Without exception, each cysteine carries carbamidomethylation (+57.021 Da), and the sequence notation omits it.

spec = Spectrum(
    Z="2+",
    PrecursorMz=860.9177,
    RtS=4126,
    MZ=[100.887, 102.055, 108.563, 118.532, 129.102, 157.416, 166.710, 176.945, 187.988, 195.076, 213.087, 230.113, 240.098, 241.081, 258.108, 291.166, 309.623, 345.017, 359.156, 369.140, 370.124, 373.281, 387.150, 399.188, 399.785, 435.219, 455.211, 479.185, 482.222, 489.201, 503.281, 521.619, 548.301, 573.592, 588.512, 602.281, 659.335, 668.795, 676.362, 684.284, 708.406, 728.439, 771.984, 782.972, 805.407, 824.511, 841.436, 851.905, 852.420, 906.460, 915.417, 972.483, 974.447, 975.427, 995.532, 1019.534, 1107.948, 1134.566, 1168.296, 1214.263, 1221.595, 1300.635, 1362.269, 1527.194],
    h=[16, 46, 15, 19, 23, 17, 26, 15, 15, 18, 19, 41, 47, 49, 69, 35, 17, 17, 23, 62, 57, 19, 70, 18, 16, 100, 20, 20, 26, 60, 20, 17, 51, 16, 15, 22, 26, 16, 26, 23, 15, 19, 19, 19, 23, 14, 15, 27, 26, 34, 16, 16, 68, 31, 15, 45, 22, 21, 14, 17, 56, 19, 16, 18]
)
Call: QEEISDLTEQLGSSGK
Assignment confidence: 0.99
Monoisotopic mass: 1719.8163 Da
Precursor mass error: +2.6 ppm
Explained intensity: 54%
Cleavages seen: 11 of 15
Protein: Myosin-7 (MYH7, P12883)
Measured neutral mass: 1719.821 Da
Matched peaks: imm E (102.055); y1-H2O (129.102); a2 (230.113); b2-H2O (240.098); b2-NH3 (241.081); b2 (258.108); y3 (291.166); a3 (359.156); b3-H2O (369.140); b3-NH3 (370.124); b3 (387.150); y5 (435.219); b4-H2O (482.222); y6 (548.301); y7-NH3 (659.335); y7 (676.362); b6-H2O (684.284); y8 (805.407); precursor-H2O++ (851.905); y9 (906.460); y10 (1019.534); y11 (1134.566); y12 (1221.595)

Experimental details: The sample is from Homo sapiens. Sample details: clinical group: histologically normal; time: adult; material: heart; extract: basic reversed-phase peptide fractionation; method: basic reversed-phase fractionation, LTQ Orbitrap Velos; fraction: 03. The fragments were produced by HCD.